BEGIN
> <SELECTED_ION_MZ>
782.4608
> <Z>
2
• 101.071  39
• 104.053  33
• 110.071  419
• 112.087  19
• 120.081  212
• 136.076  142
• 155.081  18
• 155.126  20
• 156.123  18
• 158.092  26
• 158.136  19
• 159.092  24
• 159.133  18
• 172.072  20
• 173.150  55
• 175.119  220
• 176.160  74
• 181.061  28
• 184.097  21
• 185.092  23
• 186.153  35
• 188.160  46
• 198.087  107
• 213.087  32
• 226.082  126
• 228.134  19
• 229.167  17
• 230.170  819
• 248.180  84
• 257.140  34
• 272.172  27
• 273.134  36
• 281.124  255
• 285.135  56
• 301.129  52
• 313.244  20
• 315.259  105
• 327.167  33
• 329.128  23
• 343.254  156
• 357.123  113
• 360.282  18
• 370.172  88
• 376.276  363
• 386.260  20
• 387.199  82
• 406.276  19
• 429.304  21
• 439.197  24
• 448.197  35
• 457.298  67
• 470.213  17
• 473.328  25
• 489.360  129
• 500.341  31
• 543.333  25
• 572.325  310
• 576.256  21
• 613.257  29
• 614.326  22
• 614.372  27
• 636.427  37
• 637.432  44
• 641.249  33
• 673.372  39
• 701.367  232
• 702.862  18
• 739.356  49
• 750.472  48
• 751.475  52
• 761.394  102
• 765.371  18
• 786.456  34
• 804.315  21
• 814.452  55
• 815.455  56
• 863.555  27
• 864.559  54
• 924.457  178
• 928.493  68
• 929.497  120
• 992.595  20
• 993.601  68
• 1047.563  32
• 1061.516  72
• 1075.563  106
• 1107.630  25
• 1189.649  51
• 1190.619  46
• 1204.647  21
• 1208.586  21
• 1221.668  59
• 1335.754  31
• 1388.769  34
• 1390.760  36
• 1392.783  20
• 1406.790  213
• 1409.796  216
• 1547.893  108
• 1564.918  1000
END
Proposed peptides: {"(tmt)-LNDEINFLK(tmt)": 0.99}
Modified residues: a TMT 6/10/11-plex tag on the N-terminus and a TMT 6/10/11-plex tag on K9; Calculated monoisotopic mass: 1562.9074 Da; Error: -0.2 ppm; Bonds covered: 8 of 8; Taxon: Homo sapiens; Peptide ends: one end was not made by the enzyme; Stretches of unproven order: none
Marked peaks: 230.170 whole tag, 376.276 y1, 572.325 b3, 701.367 b4, 120.081 F immonium, 343.254 b1, 489.360 y2, 1075.563 b7, 315.259 a1, 928.493 b6, 457.298 b2, 1221.668 y8, 815.455 b5+i, 814.452 b5, 750.472 y4, 673.372 a4, 636.427 y3, 786.456 a5, 1047.563 a7, 863.555 y5, 1107.630 y7, 429.304 a2, 1204.647 y8-NH3, 992.595 y6

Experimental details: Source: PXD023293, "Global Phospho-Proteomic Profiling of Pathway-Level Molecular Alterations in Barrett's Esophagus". The sample derives from Homo sapiens. Conditions of this sample: material: esophageal biopsy; multiplexed: Barrett's esophagus, paired adjacent normal and non-Barrett's control biopsies. Enzymatic digestion was performed using trypsin. Source instrument: Q Exactive HF-X. The software merged each recognised isotope cluster into one peak at charge 1.